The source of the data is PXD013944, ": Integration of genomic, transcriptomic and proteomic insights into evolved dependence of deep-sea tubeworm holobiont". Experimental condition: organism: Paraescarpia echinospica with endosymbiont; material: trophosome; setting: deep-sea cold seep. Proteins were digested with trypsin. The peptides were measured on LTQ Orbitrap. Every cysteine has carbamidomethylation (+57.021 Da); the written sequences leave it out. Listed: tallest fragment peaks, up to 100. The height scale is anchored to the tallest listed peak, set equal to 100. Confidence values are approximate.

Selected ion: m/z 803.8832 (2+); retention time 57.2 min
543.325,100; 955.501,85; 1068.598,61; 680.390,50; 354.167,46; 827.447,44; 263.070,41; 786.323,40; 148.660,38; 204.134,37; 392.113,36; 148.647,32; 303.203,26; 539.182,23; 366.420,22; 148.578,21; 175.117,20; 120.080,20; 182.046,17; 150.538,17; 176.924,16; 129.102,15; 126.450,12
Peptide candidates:
#1 DM[Oxidation]EFIQFHPTGLR | 90%
Elemental formula: C72H107N19O21S
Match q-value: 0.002
Order not fixed by the main ion series: D1-M2, P9-L12
Marked peaks:
m/z 543.325: y5
m/z 955.501: y8
m/z 1068.598: y9
m/z 680.390: y6
m/z 827.447: y7
m/z 263.070: b2
m/z 392.113: b3
m/z 539.182: b4
m/z 175.117: y1
m/z 120.080: immonium F